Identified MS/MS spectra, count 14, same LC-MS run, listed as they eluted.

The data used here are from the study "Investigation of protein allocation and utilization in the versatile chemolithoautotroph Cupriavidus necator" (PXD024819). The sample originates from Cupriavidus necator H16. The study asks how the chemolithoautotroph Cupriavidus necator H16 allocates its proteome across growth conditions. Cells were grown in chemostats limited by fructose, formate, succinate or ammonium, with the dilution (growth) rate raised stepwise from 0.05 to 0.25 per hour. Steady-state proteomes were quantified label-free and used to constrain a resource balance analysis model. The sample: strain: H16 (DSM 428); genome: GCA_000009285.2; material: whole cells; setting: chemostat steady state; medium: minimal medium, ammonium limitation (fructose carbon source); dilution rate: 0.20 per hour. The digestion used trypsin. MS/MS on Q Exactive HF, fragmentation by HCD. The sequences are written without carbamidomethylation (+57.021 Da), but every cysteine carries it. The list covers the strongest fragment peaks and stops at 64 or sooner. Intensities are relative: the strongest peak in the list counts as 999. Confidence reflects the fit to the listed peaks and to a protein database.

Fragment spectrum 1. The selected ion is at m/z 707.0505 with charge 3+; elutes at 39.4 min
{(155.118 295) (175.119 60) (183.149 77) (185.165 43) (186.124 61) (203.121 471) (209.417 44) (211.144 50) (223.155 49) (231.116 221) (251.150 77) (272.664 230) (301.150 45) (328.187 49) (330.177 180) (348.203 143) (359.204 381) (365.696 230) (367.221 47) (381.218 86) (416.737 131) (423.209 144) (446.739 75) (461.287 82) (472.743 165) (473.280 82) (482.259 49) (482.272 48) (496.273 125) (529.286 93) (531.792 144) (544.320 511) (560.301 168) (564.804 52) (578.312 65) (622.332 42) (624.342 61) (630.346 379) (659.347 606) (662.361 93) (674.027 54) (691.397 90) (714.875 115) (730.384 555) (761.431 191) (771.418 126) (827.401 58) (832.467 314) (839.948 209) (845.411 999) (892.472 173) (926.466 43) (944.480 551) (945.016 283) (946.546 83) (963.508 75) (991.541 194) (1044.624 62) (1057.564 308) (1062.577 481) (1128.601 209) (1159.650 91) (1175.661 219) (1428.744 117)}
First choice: VMPLHISNVALVDAN[Deamidated]GKPSR
Match confidence: secure
Monoisotopic mass: 2118.1256 Da
Cleavages seen: 15 of 19
Precursor neutral mass: 2118.130 Da
Matched peaks: 175.119 = y1, 183.149 = internal PL-28, 186.124 = internal GK, 203.121 = a2, 211.144 = internal PL, 223.155 = internal LH-28, 231.116 = b2, 251.150 = internal LH, 272.664 = y5(2+), 301.150 = internal SNV, 328.187 = internal LVD, 330.177 = y6(2+), 348.203 = internal PLH, 359.204 = y3, 365.696 = y7(2+), 423.209 = y8(2+), 446.739 = b8(2+), 461.287 = internal PLHI, 472.743 = y9(2+), 496.273 = b9(2+), 529.286 = y10(2+), 531.792 = b10(2+), 544.320 = y5, 560.301 = b5-18, 564.804 = y11(2+), 578.312 = b5, 630.346 = y18(3+), 659.347 = y6, 662.361 = y13-18(2+), 674.027 = y19(3+), 691.397 = b6, 714.875 = y14(2+), 730.384 = y7, 771.418 = y15(2+), 827.401 = y8-18, 839.948 = y16(2+), 845.411 = y8, 892.472 = b8, 926.466 = y9-18, 944.480 = y9, 945.016 = y18(2+), 991.541 = b9, 1057.564 = y10, 1062.577 = b10, 1128.601 = y11, 1175.661 = b11, 1428.744 = y14

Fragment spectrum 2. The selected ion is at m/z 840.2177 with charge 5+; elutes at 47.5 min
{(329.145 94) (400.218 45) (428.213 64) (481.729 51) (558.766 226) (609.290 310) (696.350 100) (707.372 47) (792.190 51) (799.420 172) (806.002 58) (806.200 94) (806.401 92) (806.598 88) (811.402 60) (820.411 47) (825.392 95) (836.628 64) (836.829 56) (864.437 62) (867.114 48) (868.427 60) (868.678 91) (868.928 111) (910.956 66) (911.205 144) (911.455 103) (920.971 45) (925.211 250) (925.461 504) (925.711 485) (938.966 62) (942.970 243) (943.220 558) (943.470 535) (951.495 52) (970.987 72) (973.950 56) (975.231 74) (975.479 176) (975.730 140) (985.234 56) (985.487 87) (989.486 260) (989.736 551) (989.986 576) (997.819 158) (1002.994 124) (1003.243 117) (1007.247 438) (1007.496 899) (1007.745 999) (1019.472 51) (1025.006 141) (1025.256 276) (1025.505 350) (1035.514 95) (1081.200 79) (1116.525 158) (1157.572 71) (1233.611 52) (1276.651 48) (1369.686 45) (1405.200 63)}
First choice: VAAGEAGGITQHIGAYHVETDRGVITFLDTPGHEAFTAMR via the M+1 peak
Match confidence: probable
Monoisotopic mass: 4195.0545 Da
Cleavages seen: 12 of 39
Precursor neutral mass: 4196.052 Da (M+1 peak)
Matched peaks: 400.218 = a5, 428.213 = b5, 481.729 = y8(2+), 558.766 = y10(2+), 609.290 = y11(2+), 696.350 = y6, 806.002 = y38(5+), 806.200 = y38(5+)+i, 806.401 = y38(5+)+2i, 806.598 = y38(5+)+3i, 825.392 = y7, 997.819 = y27(3+), 1019.472 = y9, 1035.514 = y28(3+), 1081.200 = y29(3+), 1116.525 = y10, 1157.572 = y31(3+)

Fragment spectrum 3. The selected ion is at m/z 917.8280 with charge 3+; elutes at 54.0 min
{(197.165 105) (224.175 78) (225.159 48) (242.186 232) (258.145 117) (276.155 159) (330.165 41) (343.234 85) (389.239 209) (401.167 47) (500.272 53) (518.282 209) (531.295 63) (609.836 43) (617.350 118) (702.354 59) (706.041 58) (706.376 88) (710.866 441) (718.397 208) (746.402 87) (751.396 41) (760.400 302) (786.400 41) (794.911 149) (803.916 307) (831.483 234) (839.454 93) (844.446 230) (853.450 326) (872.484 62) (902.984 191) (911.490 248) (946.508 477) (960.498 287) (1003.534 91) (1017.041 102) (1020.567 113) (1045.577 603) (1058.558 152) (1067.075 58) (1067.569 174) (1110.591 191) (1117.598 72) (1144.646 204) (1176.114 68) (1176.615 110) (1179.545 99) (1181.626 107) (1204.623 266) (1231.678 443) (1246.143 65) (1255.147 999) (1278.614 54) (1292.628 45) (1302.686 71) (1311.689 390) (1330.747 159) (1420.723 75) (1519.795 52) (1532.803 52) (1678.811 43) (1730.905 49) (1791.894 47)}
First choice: KLTGMSFRVPTSDVSVVDLTVELEK via the M+1 peak
Match confidence: secure
Monoisotopic mass: 2749.4572 Da
Cleavages seen: 20 of 24
Precursor neutral mass: 2750.462 Da (M+1 peak)
Matched peaks: 224.175 = b2-18, 225.159 = b2-17, 242.186 = b2, 258.145 = y2-18, 276.155 = y2, 330.165 = internal DLT, 343.234 = b3, 389.239 = y3, 401.167 = internal PTSD, 500.272 = y4-18, 518.282 = y4, 531.295 = b5, 609.836 = b11(2+), 617.350 = y5, 702.354 = b13-17(2+), 710.866 = b13(2+), 718.397 = y6, 751.396 = b14-18(2+), 760.400 = b14(2+), 794.911 = b15-18(2+), 803.916 = b15(2+), 831.483 = y7, 844.446 = b16-18(2+), 853.450 = b16(2+), 902.984 = b17(2+), 911.490 = parent-18(3+), 946.508 = y8, 960.498 = b18(2+), 1003.534 = b9-17, 1017.041 = b19(2+), 1020.567 = b9, 1045.577 = y9, 1058.558 = b20-18(2+), 1067.075 = y19(2+), 1067.569 = b20(2+), 1110.591 = y20(2+), 1144.646 = y10, 1176.114 = y21(2+), 1176.615 = y21(2+)+i, 1181.626 = b22(2+), 1204.623 = y22(2+), 1231.678 = y11, 1246.143 = y23-18(2+), 1255.147 = y23(2+), 1302.686 = b24(2+), 1311.689 = y24(2+), 1330.747 = y12, 1420.723 = b13, 1519.795 = b14, 1532.803 = y14, 1730.905 = y16

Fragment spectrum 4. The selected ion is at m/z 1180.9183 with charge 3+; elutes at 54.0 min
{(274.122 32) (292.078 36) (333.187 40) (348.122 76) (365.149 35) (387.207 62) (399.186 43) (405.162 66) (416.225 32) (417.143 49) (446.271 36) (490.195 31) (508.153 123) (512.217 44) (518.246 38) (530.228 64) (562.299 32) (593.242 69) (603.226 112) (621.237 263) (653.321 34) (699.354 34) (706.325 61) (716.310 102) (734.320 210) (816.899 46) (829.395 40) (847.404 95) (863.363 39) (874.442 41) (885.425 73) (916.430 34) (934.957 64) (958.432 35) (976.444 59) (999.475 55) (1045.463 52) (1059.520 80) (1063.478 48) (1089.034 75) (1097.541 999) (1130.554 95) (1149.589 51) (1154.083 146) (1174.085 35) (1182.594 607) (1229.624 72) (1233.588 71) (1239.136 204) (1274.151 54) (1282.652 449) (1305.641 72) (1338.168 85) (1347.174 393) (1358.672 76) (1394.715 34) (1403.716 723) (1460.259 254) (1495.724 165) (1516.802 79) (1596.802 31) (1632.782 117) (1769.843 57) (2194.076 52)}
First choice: SEMCLILESLGIPVEVHHHEVAGQGQNEIGTR via the M+1 peak
Match confidence: secure
Monoisotopic mass: 3538.7297 Da
Cleavages seen: 22 of 31
Precursor neutral mass: 3539.733 Da (M+1 peak)
Matched peaks: 274.122 = internal CL, 292.078 = internal MC, 333.187 = y3, 348.122 = b3, 387.207 = internal CLI, 405.162 = internal MCL, 446.271 = y4, 508.153 = b4, 518.246 = internal MCLI, 562.299 = internal PVEVH, 593.242 = a5, 603.226 = b5-18, 621.237 = b5, 699.354 = internal PVEVHH, 706.325 = a6, 716.310 = b6-18, 734.320 = b6, 816.899 = y15(2+), 829.395 = b7-18, 847.404 = b7, 874.442 = y8, 885.425 = y16(2+), 934.957 = y17(2+), 958.432 = b8-18, 976.444 = b8, 999.475 = y18(2+), 1045.463 = b9-18, 1059.520 = y10, 1063.478 = b9, 1089.034 = y20-17(2+), 1097.541 = y20(2+), 1130.554 = y11, 1154.083 = y21(2+), 1174.085 = y22-17(2+), 1182.594 = y22(2+), 1229.624 = y12, 1233.588 = b11, 1239.136 = y23(2+), 1282.652 = y24(2+), 1338.168 = y25-18(2+), 1347.174 = y25(2+), 1358.672 = y13, 1394.715 = y26-18(2+), 1403.716 = y26(2+), 1460.259 = y27(2+), 1495.724 = y14, 1516.802 = y28(2+), 1596.802 = y29(2+), 1632.782 = y15, 1769.843 = y16, 2194.076 = y20

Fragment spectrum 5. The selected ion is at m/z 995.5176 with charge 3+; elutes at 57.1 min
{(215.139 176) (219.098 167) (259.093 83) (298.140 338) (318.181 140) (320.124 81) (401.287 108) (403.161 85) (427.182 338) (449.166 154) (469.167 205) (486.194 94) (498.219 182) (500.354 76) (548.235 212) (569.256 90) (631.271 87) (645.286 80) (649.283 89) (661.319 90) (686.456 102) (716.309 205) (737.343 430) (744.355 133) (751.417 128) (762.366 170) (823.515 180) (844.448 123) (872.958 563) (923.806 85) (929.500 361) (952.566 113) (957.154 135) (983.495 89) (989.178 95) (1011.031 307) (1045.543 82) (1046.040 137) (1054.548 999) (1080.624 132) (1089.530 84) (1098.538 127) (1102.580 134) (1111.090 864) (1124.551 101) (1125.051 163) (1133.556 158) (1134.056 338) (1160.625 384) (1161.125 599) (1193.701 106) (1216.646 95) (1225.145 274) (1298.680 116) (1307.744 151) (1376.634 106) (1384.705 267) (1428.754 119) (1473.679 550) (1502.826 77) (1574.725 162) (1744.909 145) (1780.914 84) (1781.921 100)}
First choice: LTN[Deamidated]GFEVISYIGGEGHNLQEHSVVLIR via the M+2 peak
Match confidence: probable
Monoisotopic mass: 2981.5247 Da
Cleavages seen: 20 of 26
Precursor neutral mass: 2983.531 Da (M+2 peak)
Matched peaks: 215.139 = b2, 320.124 = internal N[Deamidated]GF, 401.287 = y3, 449.166 = internal N[Deamidated]GFE, 500.354 = y4, 645.286 = b6-18, 686.456 = y6, 744.355 = b7-18, 751.417 = y13(2+), 762.366 = b7, 823.515 = y7, 844.448 = y15(2+), 872.958 = y16(2+), 929.500 = y17(2+), 952.566 = y8, 957.154 = y26(3+), 989.178 = parent-17(3+), 1011.031 = y18(2+), 1045.543 = y19-18(2+), 1046.040 = y19-17(2+), 1054.548 = y19(2+), 1080.624 = y9, 1102.580 = y20-17(2+), 1111.090 = y20(2+), 1160.625 = y21(2+), 1161.125 = y21(2+)+i, 1193.701 = y10, 1225.145 = y22(2+), 1298.680 = y23(2+), 1307.744 = y11, 1384.705 = y25(2+), 1744.909 = y16

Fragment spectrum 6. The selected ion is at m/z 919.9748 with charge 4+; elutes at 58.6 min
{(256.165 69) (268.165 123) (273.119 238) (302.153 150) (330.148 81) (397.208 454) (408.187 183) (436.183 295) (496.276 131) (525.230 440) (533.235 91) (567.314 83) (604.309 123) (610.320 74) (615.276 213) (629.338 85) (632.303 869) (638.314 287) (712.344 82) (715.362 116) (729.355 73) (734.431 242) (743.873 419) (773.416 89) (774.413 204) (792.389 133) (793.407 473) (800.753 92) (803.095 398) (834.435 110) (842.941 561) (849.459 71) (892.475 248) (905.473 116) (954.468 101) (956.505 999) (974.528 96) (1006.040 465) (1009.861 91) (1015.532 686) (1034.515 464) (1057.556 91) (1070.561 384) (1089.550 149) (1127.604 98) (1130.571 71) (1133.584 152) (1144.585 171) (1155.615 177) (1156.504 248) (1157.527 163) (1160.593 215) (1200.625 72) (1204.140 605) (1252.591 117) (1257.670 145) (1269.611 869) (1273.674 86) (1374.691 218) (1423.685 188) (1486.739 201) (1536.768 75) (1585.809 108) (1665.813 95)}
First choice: TGNYPVPPGASDLPGLEVAGVVVGGDLSHADNRFGLK via the M+1 peak
Match confidence: secure
Monoisotopic mass: 3674.8693 Da
Cleavages seen: 22 of 36
Precursor neutral mass: 3675.870 Da (M+1 peak)
Matched peaks: 256.165 = internal GVV, 268.165 = internal LPG, 273.119 = b3, 397.208 = internal PGLE, 408.187 = a4, 436.183 = b4, 496.276 = internal PGLEV, 525.230 = internal PPGASD, 533.235 = b5, 567.314 = internal PGLEVA, 604.309 = a6, 615.276 = b6-17, 629.338 = y11(2+), 632.303 = b6, 715.362 = y13(2+), 729.355 = b7, 734.431 = y6, 743.873 = y14(2+), 793.407 = y15(2+), 803.095 = y24(3+), 834.435 = y16-17(2+), 842.941 = y16(2+), 849.459 = y7, 892.475 = y17(2+), 954.468 = b10, 956.505 = y19(2+), 1006.040 = y20(2+), 1015.532 = y31(3+), 1057.556 = y9, 1070.561 = y21(2+), 1144.585 = y10, 1155.615 = y23(2+), 1204.140 = y24(2+), 1252.591 = b13-17, 1257.670 = y11, 1269.611 = b13, 1423.685 = b15, 1486.739 = y14, 1536.768 = b16, 1585.809 = y15, 1665.813 = b17

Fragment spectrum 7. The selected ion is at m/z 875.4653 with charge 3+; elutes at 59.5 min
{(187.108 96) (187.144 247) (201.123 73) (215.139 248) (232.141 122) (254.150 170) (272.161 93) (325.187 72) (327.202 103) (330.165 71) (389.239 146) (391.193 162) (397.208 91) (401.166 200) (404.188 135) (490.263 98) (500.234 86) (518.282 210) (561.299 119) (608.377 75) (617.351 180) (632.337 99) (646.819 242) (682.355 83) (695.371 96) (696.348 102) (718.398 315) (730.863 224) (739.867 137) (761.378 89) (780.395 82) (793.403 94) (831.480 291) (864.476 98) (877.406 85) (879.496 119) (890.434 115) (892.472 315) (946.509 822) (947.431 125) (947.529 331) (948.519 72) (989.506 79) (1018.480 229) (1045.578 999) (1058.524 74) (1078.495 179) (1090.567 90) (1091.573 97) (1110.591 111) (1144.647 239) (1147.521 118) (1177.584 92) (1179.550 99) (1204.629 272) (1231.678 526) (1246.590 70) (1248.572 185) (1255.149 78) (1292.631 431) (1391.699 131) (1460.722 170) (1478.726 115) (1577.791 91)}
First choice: LTGMSFRVPTSDVSVVDLTVELEK via the M+2 peak
Match confidence: secure
Monoisotopic mass: 2621.3622 Da
Cleavages seen: 17 of 23
Precursor neutral mass: 2623.374 Da (M+2 peak)
Matched peaks: 187.108 = internal VS, 187.144 = a2, 201.123 = internal TV, 215.139 = b2, 254.150 = b3-18, 272.161 = b3, 330.165 = internal DLT, 389.239 = y3, 397.208 = b7(2+), 401.166 = internal PTSD, 500.234 = internal PTSDV, 518.282 = y4, 617.351 = y5, 646.819 = b12(2+), 696.348 = b13(2+), 718.398 = y6, 730.863 = b14-18(2+), 739.867 = b14(2+), 780.395 = b15-18(2+), 793.403 = b7, 831.480 = y7, 864.476 = a8, 892.472 = b8, 946.509 = y8, 1045.578 = y9, 1090.567 = b10, 1091.573 = b10+i, 1110.591 = y20(2+), 1144.647 = y10, 1204.629 = y22(2+), 1231.678 = y11, 1255.149 = y23(2+), 1292.631 = b12, 1391.699 = b13, 1460.722 = b14-18, 1478.726 = b14, 1577.791 = b15

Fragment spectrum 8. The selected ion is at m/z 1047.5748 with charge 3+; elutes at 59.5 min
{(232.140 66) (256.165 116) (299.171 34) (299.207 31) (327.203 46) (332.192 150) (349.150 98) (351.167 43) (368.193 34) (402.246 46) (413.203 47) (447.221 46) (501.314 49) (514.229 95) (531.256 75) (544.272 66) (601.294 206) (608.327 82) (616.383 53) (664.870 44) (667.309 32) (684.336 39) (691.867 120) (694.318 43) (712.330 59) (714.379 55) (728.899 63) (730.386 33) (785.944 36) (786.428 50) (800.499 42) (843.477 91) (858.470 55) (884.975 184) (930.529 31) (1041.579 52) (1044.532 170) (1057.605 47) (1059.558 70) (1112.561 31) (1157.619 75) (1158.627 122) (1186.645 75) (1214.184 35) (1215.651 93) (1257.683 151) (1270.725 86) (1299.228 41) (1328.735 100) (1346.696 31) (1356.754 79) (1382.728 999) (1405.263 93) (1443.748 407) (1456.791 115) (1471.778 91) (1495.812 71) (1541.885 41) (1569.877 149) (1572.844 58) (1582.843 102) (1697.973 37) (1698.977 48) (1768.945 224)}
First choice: RFGGLQALSEVGLQIKPGEIYGLIGPN[Deamidated]GAGK
Match confidence: secure
Monoisotopic mass: 3139.7030 Da
Cleavages seen: 14 of 30
Precursor neutral mass: 3139.703 Da
Matched peaks: 299.171 = internal GLQ, 332.192 = y4, 447.221 = y5, 544.272 = y6, 601.294 = y7, 608.327 = b12(2+), 664.870 = b13(2+), 714.379 = y8, 728.899 = b14(2+), 786.428 = y16(2+), 843.477 = b8, 1041.579 = y21(2+), 1059.558 = b10, 1158.627 = b11, 1214.184 = b23(2+), 1215.651 = b12, 1270.725 = b24(2+), 1299.228 = b25(2+), 1328.735 = b13, 1346.696 = y14, 1405.263 = b27(2+), 1443.748 = y15, 1456.791 = b14, 1541.885 = a15, 1569.877 = b15, 1697.973 = b16, 1698.977 = b16+i

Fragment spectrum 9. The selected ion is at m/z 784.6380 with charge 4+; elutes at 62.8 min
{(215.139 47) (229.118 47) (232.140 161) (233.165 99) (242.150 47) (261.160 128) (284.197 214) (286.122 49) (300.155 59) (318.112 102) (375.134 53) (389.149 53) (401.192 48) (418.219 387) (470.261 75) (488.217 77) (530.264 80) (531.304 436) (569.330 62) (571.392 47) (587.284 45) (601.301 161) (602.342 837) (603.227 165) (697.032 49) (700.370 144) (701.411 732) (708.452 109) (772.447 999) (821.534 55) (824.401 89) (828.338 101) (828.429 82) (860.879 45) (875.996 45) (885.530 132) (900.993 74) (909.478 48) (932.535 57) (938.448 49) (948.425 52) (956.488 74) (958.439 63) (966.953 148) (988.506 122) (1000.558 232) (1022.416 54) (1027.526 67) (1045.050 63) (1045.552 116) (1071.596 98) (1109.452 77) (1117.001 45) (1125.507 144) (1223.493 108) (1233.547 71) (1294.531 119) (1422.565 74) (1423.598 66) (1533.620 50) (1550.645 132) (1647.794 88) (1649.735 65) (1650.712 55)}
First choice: VLAMDAVQQANSGHPGAPMGMADIAVALWGR via the M+1 peak
Match confidence: secure
Monoisotopic mass: 3133.5260 Da
Cleavages seen: 19 of 30
Precursor neutral mass: 3134.523 Da (M+1 peak)
Matched peaks: 229.118 = internal DI, 232.140 = y2, 242.150 = internal AVA, 284.197 = b3, 286.122 = internal PMG, 300.155 = internal ADI, 318.112 = internal AMD, 375.134 = internal GMAD, 389.149 = internal AMDA, 401.192 = y3-17, 418.219 = y3, 530.264 = b5, 531.304 = y4, 601.301 = b6, 602.342 = y5, 603.227 = internal PMGMAD, 700.370 = b7, 701.411 = y6, 772.447 = y7, 824.401 = b17(2+), 828.429 = b8, 885.530 = y8, 938.448 = b19(2+), 956.488 = b9, 958.439 = b20-17(2+), 966.953 = b20(2+), 1000.558 = y9, 1027.526 = b10, 1071.596 = y10, 1117.001 = b23-17(2+), 1125.507 = b23(2+), 1647.794 = b17

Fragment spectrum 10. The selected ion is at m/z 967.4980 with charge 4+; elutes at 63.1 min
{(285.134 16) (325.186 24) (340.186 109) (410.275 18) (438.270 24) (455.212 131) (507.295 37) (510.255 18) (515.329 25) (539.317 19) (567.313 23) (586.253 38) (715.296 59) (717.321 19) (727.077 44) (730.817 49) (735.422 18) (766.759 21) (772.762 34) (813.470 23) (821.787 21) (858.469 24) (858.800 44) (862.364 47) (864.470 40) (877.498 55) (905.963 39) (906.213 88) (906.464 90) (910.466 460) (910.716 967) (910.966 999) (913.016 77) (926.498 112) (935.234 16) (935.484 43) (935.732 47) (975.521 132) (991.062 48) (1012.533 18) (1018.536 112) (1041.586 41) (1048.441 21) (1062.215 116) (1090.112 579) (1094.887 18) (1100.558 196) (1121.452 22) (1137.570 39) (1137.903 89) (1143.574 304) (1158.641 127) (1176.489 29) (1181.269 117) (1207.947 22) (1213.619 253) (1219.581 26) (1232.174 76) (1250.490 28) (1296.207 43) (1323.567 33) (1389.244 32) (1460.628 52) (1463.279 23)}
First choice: AGVPLEDMEFWQFHPTGVAGAGVLITEGVRGEGGILR via the M+1 peak
Match confidence: secure
Monoisotopic mass: 3864.9621 Da
Cleavages seen: 21 of 36
Precursor neutral mass: 3865.963 Da (M+1 peak)
Matched peaks: 285.134 = internal FH, 325.186 = b4, 340.186 = internal PLE, 410.275 = a5, 438.270 = b5, 455.212 = internal PLED, 507.295 = y10(2+), 515.329 = y5, 539.317 = a6, 567.313 = b6, 586.253 = internal PLEDM, 715.296 = internal PLEDME, 727.077 = y23(3+), 735.422 = y14(2+), 772.762 = y24(3+), 813.470 = y16(2+), 821.787 = y25(3+), 864.470 = y26(3+), 877.498 = y18(2+), 910.466 = y34(4+), 910.716 = y34(4+)+i, 910.966 = y34(4+)+2i, 913.016 = y19(2+), 926.498 = y27(3+), 935.234 = y35(4+), 935.484 = y35(4+)+i, 935.732 = y35(4+)+2i, 975.521 = y28(3+), 991.062 = y21(2+), 1018.536 = y29(3+), 1041.586 = y22(2+), 1062.215 = y30(3+), 1090.112 = y23(2+), 1100.558 = y31(3+), 1143.574 = y32(3+), 1158.641 = y24(2+), 1181.269 = y33(3+), 1213.619 = y34(3+), 1232.174 = y25(2+), 1296.207 = y26(2+), 1389.244 = y27(2+)

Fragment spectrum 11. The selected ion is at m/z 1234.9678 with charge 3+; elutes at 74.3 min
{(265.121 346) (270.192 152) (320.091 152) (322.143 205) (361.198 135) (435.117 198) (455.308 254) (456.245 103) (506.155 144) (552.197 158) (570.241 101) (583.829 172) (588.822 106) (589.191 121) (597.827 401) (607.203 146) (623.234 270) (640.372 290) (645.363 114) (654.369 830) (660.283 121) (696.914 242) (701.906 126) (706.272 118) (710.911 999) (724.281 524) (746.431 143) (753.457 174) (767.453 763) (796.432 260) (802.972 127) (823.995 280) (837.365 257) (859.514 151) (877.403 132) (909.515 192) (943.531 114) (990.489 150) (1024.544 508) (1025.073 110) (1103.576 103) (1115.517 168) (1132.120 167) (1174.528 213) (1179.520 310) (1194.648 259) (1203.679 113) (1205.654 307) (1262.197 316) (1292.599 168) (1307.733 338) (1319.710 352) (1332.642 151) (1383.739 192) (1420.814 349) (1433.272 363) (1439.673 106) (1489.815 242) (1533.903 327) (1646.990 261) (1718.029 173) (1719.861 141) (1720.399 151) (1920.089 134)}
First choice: RLGKPEDLDGLLLLLASDQSQFIN[Deamidated]GAVITADDGM[Oxidation]V via the M+1 peak
Match confidence: probable
Monoisotopic mass: 3700.8870 Da
Cleavages seen: 23 of 34
Precursor neutral mass: 3701.882 Da (M+1 peak)
Matched peaks: 265.121 = y2, 270.192 = b2, 320.091 = internal DGM[Oxidation], 322.143 = y3, 435.117 = internal DDGM[Oxidation], 455.308 = b4, 552.197 = y5, 570.241 = internal PEDLD, 588.822 = b11-18(2+), 597.827 = b11(2+), 623.234 = y6, 645.363 = b12-18(2+), 654.369 = b12(2+), 660.283 = y7-64, 701.906 = b13-18(2+), 706.272 = y7-18, 710.911 = b13(2+), 724.281 = y7, 767.453 = b14(2+), 796.432 = b7, 823.995 = b15(2+), 837.365 = y8, 859.514 = b16(2+), 909.515 = b8, 1024.544 = b9, 1115.517 = y12-64, 1132.120 = b21(2+), 1179.520 = y12, 1194.648 = b11, 1205.654 = b22(2+), 1262.197 = b23(2+), 1292.599 = y13, 1307.733 = b12, 1319.710 = b24(2+), 1383.739 = b26(2+), 1420.814 = b13, 1433.272 = b27(2+), 1439.673 = y14, 1489.815 = b28(2+), 1533.903 = b14, 1646.990 = b15, 1718.029 = b16, 1920.089 = b18

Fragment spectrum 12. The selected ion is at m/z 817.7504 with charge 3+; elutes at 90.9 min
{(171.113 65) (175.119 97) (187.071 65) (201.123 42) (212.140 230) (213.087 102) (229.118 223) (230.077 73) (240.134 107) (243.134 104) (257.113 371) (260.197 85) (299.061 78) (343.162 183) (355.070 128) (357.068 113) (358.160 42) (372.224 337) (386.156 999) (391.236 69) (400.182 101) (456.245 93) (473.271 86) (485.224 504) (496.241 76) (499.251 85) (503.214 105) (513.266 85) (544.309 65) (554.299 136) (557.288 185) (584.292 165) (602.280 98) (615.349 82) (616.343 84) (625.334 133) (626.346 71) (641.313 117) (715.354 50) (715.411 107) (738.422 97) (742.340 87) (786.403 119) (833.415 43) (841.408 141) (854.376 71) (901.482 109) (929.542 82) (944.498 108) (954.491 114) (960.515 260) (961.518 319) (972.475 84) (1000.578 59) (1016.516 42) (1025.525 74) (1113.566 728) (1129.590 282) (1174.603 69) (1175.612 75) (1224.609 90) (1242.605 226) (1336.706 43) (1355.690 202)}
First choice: [Formyl]-DIEVVGINDLLEPDYLAYMLK
Match confidence: probable
Monoisotopic mass: 2450.2291 Da
Cleavages seen: 15 of 20
Precursor neutral mass: 2450.229 Da
Matched peaks: 171.113 = internal GI, 213.087 = internal PD, 229.118 = a2, 230.077 = internal ND, 243.134 = internal IE, 257.113 = b2, 260.197 = y2, 343.162 = internal IND, 358.160 = a3, 386.156 = b3, 391.236 = y3, 400.182 = internal GIND, 456.245 = internal INDL, 485.224 = b4, 554.299 = y4, 557.288 = y9(2+), 584.292 = b5, 625.334 = y5, 641.313 = b6, 738.422 = y6, 901.482 = y7, 1016.516 = y8, 1113.566 = y9, 1242.605 = y10, 1355.690 = y11

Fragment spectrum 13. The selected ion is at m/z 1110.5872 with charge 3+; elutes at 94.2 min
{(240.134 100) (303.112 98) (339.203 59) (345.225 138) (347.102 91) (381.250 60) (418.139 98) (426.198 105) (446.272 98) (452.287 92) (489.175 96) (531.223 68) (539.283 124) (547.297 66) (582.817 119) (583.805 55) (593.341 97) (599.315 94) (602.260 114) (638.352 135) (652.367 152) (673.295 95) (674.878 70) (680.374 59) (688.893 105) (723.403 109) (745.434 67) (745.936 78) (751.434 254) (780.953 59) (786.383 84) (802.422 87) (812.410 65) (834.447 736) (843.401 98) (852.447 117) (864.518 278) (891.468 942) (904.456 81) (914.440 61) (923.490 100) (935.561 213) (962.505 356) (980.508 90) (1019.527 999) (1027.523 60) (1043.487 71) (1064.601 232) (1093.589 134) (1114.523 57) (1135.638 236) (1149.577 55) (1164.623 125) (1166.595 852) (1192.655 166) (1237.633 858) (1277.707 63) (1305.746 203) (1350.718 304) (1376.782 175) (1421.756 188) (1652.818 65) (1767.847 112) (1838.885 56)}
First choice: VLPAAGELLAEAGIALADCAAIAFGAGPGSFTGLR via the M+2 peak
Match confidence: secure
Monoisotopic mass: 3326.7333 Da
Cleavages seen: 26 of 34
Precursor neutral mass: 3328.740 Da (M+2 peak)
Matched peaks: 240.134 = internal PAA, 303.112 = internal CAA, 345.225 = y3, 347.102 = internal ADC, 381.250 = b4, 418.139 = internal ADCA, 426.198 = internal PAAGE, 446.272 = y4, 452.287 = b5, 539.283 = internal PAAGEL, 583.805 = y12(2+), 593.341 = y5, 638.352 = b7, 680.374 = y6, 751.434 = b8, 834.447 = y8, 864.518 = b9, 891.468 = y9, 935.561 = b10, 962.505 = y10, 1019.527 = y11, 1064.601 = b11, 1135.638 = b12, 1149.577 = y12-17, 1166.595 = y12, 1192.655 = b13, 1237.633 = y13, 1305.746 = b14, 1350.718 = y14, 1376.782 = b15, 1421.756 = y15, 1652.818 = y17, 1767.847 = y18, 1838.885 = y19

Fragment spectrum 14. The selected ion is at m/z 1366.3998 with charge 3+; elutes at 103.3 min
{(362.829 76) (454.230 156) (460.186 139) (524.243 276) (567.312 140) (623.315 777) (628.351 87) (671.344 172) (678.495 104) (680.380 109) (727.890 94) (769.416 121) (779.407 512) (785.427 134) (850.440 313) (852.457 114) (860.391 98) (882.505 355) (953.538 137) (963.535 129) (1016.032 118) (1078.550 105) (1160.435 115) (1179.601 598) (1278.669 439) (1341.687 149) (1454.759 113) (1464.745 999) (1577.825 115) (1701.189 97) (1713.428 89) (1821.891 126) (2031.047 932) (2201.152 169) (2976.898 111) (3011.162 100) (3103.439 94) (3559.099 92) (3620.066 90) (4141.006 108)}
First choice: LVASGAGAAALACLDLLVDIGLPIENIWVTDLAGVVYEGR via the M+2 peak
Match confidence: probable
Monoisotopic mass: 4094.1762 Da
Cleavages seen: 17 of 39
Precursor neutral mass: 4096.178 Da (M+2 peak)
Matched peaks: 454.230 = internal PIEN, 460.186 = internal ACLD, 524.243 = y4, 567.312 = internal PIENI, 623.315 = y5, 680.380 = b9-18, 769.416 = b10, 779.407 = y7, 850.440 = y8, 882.505 = b11, 953.538 = b12, 963.535 = y9, 1016.032 = y18(2+), 1078.550 = y10, 1179.601 = y11, 1278.669 = y12, 1341.687 = b15, 1454.759 = b16, 1464.745 = y13, 1577.825 = y14, 2031.047 = y18, 2201.152 = y20